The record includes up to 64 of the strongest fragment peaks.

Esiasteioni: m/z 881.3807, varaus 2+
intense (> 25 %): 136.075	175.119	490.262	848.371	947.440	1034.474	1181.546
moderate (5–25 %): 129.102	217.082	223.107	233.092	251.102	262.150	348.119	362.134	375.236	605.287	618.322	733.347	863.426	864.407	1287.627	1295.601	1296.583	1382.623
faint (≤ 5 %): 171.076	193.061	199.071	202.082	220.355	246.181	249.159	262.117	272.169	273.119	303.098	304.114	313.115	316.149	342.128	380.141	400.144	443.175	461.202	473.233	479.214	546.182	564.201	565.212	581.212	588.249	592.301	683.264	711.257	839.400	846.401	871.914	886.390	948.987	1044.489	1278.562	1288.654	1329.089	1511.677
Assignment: YSESNFSVDDQDLSR
Confidence: firm, 99%
Matched intensity: 80%
Taxon: Mus musculus
Order not shown by the fragments: Y1-S2
Annotation: 136.075 imm. Y, 175.119 y1, 199.071 internal-SE-H2O, 202.082 internal-SN, 217.082 internal-SE, 223.107 a2, 233.092 b2-H2O, 251.102 b2, 262.117 internal-NF, 262.150 y2, 304.114 internal-SES, 316.149 internal-DLS, 362.134 b3-H2O, 375.236 y3, 380.141 b3, 473.233 y4-NH3, 490.262 y4, 564.201 b5-NH3, 581.212 b5, 618.322 y5, 711.257 b6-NH3, 733.347 y6, 848.371 y7, 947.440 y8, 1034.474 y9, 1181.546 y10, 1278.562 y11-NH3, 1295.601 y11, 1382.623 y12, 1511.677 y13

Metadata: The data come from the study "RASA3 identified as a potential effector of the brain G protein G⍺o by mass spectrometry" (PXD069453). The origin of the sample is Mus musculus. Sample details: material: whole brain lysate immunoprecipitate; treatment: anti-Gαo IP, GDP; dose: 100 µM nucleotide; extract: gel plug in-gel tryptic digest. Protease for the digest: trypsin. The peptide ions were fragmented by HCD; the mass spectrometer was Q Exactive Plus.